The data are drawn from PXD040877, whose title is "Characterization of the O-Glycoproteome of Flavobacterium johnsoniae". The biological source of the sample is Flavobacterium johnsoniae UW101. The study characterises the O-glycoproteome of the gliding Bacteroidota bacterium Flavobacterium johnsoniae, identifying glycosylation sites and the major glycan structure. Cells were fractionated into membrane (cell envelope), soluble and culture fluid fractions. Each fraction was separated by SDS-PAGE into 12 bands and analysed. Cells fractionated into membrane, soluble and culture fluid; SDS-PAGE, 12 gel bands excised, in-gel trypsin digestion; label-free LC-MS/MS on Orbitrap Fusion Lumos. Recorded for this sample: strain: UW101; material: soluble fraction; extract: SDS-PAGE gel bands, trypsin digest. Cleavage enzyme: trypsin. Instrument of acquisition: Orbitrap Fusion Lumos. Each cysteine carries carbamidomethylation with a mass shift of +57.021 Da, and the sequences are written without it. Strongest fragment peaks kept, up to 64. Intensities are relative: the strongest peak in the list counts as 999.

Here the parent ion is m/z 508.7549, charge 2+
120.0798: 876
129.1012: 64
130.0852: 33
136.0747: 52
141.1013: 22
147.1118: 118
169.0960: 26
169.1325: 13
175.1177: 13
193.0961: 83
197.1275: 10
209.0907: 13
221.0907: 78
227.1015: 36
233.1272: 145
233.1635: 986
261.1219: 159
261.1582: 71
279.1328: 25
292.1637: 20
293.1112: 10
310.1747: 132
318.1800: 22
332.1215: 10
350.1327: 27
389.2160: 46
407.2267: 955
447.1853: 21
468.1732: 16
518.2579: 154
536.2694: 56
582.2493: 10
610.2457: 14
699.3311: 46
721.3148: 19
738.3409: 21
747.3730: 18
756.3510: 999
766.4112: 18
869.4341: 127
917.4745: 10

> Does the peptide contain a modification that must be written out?
No modifications to list.

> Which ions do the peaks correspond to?
y1 +K at 147.1118, y2 +Y at 310.1747, y3 +P at 407.2267, y4 +E at 536.2694, y5 +Y at 699.3311, y6 +G at 756.3510, y7 +I at 869.4341, b2 +FI at 261.1582, b3 +G at 318.1800, y1-H2O at 129.1012, y1-NH3 at 130.0852, y2-H2O at 292.1637, y3-H2O at 389.2160, y4-H2O at 518.2579, y6-H2O at 738.3409, a2 at 233.1635, int. GY-CO at 193.0961, int. EP-H2O at 209.0907, int. GY at 221.0907, int. EP at 227.1015, int. PY-CO at 233.1272, int. PY at 261.1219, int. YE at 293.1112, int. GYE-H2O at 332.1215, int. GYE at 350.1327, int. GYEP at 447.1853, imm. F at 120.0798, imm. Y at 136.0747

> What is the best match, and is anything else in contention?
1. FIGYEPYK | high

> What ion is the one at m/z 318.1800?
Peak m/z 318.1800 -> b3: the first 3 residues (FIG), charge 1+.

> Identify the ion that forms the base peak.
The peak at m/z 756.3510 is the ion y6, which here means the last 6 residues (GYEPYK), charge 1+.

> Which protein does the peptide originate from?
Large ribosomal subunit assembly factor BipA (bipA, A5FA32), residues 466 to 473.